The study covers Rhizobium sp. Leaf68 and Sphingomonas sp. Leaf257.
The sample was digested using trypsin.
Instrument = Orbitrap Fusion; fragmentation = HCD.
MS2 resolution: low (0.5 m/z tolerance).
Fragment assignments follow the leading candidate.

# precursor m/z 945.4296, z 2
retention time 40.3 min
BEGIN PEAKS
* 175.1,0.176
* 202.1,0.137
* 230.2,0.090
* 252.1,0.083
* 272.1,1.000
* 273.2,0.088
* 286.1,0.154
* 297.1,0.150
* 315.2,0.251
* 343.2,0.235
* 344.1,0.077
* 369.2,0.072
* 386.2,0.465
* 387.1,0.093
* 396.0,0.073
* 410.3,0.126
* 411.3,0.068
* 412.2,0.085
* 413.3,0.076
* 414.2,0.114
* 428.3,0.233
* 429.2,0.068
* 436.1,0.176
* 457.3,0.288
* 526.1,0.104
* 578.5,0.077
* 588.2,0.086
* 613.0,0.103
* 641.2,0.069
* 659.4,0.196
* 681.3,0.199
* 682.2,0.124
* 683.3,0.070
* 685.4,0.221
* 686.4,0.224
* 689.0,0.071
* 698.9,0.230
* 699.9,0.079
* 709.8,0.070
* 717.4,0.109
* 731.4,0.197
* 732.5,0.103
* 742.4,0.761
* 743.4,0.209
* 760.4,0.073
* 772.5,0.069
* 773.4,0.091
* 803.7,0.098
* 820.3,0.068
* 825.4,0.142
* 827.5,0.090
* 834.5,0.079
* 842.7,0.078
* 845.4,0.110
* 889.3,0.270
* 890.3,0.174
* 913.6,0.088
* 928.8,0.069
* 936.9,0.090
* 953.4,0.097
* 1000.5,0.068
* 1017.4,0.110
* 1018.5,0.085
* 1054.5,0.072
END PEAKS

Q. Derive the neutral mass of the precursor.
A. Applying (m/z − 1.00728) × 2 yields 1888.845 Da.

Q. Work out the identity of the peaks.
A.
mz,ion
175.1,y1
272.1,y2
386.2,y3
457.3,y4
588.2,y5
685.4,y6
742.4,y7
1017.4,y9
286.1,b3
343.2,b4
772.5,b8
369.2,y3-17
1000.5,y9-17
315.2,a4
428.3,a5
845.4,a9
387.1,y3 13C
743.4,y7 13C
1018.5,y9 13C

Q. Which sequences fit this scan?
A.
* IGDGLSNDTQM[Oxidation]GPMANPR (very strong, 99%)